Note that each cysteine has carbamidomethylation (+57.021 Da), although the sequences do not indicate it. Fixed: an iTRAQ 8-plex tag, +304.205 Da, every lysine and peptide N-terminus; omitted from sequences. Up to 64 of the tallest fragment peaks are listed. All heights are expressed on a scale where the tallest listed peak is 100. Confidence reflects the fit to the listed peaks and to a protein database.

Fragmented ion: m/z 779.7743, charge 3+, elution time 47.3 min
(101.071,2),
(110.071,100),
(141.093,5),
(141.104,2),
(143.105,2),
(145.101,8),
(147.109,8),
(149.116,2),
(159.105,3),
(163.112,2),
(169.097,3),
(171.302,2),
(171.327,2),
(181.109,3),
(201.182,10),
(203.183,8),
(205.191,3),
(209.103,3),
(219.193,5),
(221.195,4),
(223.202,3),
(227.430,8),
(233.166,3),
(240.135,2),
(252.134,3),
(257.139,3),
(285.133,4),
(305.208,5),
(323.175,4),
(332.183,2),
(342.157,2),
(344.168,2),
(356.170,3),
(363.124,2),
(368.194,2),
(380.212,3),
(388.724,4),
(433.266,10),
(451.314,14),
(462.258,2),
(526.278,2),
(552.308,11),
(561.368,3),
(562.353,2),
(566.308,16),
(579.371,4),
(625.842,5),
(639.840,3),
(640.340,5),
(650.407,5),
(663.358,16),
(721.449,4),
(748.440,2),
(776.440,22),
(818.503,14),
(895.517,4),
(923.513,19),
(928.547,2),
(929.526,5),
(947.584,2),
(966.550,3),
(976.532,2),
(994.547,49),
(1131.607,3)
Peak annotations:
- y1, 451.31
- y2, 579.37
- y3, 650.41
- y4, 721.45
- y5, 818.50
- b1, 433.27
- b3, 663.36
- b4, 776.44
- b5, 923.51
- b6, 994.55
- b7, 1131.61
- b7 2+, 566.31
- b8 2+, 639.84
- y2-NH3, 562.35
- y6-NH3, 929.53
- b6-H2O, 976.53
- a5, 895.52
- a6, 966.55
- int PA, 169.10
- int AH-CO, 181.11
- int AH, 209.10
- int PAA, 240.14
- int HF-CO, 257.14
- int HF, 285.13
- int FAH, 356.17
- int HFIQ, 526.28
- Imm-Q, 101.07
- Imm-H, 110.07
Proposed sequence: QTELFAHFIQPAAQK - 0.99
PTMs: only the fixed ones
Molecular formula: C94[13C]14H169N27[15N]2O28
Calculated mass: 2336.3102 Da
Mass error: -3.9 ppm
Bonds covered: 12 of 14
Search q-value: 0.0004
Measured neutral mass: 2336.301 Da
Stretches of unproven order: T2-E3, I9-Q10

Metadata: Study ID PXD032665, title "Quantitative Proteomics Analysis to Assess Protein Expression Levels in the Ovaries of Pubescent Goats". The sample material stems from Capra hircus. Sample conditions: strain: Anhui white goat; material: ovary; itraq mix: prepubertal and pubertal ovaries. Digestion of the proteins employed trypsin. Instrument used: Q Exactive HF.